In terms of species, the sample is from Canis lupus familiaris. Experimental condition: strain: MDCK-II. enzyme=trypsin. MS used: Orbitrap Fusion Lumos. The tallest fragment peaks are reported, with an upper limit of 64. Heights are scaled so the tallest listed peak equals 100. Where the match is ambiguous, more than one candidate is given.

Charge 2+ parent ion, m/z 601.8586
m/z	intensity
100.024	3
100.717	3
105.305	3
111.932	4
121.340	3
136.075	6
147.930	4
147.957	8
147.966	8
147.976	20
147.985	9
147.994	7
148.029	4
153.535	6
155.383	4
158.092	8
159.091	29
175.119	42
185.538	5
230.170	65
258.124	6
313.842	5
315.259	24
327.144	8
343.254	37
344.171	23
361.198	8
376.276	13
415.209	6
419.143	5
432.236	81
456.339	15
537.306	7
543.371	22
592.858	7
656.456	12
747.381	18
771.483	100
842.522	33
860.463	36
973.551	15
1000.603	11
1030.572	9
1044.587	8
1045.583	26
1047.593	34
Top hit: [+229.1629]-IISLDAWR
Conf.: very strong, 99%
Modifications: a TMT 6/10/11-plex tag on the N-terminus
Molecular formula: C53[13C]4H92N13[15N]O14
Monoisotopic mass: 1201.7022 Da
Precursor mass error: +0.4 ppm
Bonds covered: 7 of 7
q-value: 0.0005
Precursor neutral mass: 1201.703 Da
Stretches of unproven order: none
Marked peaks: y1-NH3 158.092, immonium W 159.091, y1 175.119, cleaved tag 230.170, int. AW 258.124, a1 315.259, b1 343.254, y2-NH3 344.171, y2 361.198, y3-NH3 415.209, y3 432.236, b2 456.339, b3 543.371, p-H2O++ 592.858, b4 656.456, y6 747.381, b5 771.483, b6 842.522, y7 860.463